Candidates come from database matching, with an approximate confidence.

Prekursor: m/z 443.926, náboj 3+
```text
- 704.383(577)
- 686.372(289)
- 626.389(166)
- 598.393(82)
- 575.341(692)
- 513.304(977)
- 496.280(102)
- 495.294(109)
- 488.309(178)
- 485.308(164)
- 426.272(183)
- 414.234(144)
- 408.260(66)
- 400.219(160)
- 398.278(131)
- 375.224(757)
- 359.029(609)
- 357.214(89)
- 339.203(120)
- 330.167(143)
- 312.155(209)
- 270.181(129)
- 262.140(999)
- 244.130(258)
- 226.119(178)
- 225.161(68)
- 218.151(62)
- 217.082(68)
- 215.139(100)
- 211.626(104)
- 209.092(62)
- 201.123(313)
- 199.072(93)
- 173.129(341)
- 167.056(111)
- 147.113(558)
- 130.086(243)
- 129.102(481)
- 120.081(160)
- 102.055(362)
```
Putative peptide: DKIGVIESLLDK
Confidence in the match: 99%
Elemental formula: C59H104N14O20 | Backbone bonds with an ion: 10 of 11 | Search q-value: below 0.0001 | Species: Bacillus subtilis | Precursor neutral mass: 1328.756 Da | Residues the ladder does not order: D1-K2
Matched peaks:
- 147.113: y1
- 262.140: y2
- 375.224: y3
- 488.309: y4
- 575.341: y5
- 704.383: y6
- 244.130: b2
- 357.214: b3
- 414.234: b4
- 513.304: b5
- 626.389: b6
- 129.102: y1-H2O
- 130.086: y1-NH3
- 686.372: y6-H2O
- 226.119: b2-H2O
- 339.203: b3-H2O
- 495.294: b5-H2O
- 496.280: b5-NH3
- 485.308: a5
- 598.393: a6
- 173.129: int. SL-CO
- 199.072: int. ES-H2O
- 201.123: int. SL
- 217.082: int. ES
- 270.181: int. IGV
- 312.155: int. IES-H2O
- 330.167: int. IES
- 398.278: int. KIGV
- 102.055: imm E

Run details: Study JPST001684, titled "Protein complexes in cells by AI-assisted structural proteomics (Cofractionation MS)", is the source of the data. In terms of species, the sample is from Bacillus subtilis subsp. subtilis str. 168. Recorded for this sample: strain: 168. Digestion protease: trypsin. MS instrument: Q Exactive.